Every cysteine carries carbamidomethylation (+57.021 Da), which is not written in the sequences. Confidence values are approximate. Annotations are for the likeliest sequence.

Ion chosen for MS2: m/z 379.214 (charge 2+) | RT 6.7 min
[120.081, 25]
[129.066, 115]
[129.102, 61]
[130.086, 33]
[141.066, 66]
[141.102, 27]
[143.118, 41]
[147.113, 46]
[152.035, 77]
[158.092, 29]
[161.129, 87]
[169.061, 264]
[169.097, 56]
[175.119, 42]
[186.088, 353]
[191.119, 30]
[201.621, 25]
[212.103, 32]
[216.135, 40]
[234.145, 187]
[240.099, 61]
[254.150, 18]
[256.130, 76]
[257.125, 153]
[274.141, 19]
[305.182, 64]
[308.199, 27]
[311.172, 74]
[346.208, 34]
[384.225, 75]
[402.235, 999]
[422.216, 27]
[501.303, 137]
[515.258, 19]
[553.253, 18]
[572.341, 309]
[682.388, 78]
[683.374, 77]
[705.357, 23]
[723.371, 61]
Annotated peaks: 147.113 is y1, 234.145 is y2, 305.182 is y3, 402.235 is y4, 201.621 is y4++, 501.303 is y5, 572.341 is y6, 186.088 is b2, 257.125 is b3, 129.102 is y1-H2O, 130.086 is y1-NH3, 216.135 is y2-H2O, 384.225 is y4-H2O, 682.388 is y7-H2O, 683.374 is y7-NH3, 169.061 is b2-NH3, 240.099 is b3-NH3, 158.092 is a2, 141.102 is int. PA-CO, 169.097 is int. PA, 256.130 is int. PAS
Assignment: GQAVPASK, 0.99
Elemental formula: C32H56N10O11 | Explained intensity: 79% | From protein: Synaptopodin (SYNPO, Q8N3V7) | Protein positions: 600-607 | Precursor neutral mass: 756.413 Da

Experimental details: Derived from Homo sapiens. Conditions of this sample: material: laser-microdissected glomeruli (FFPE kidney biopsy). Protein cleavage by trypsin.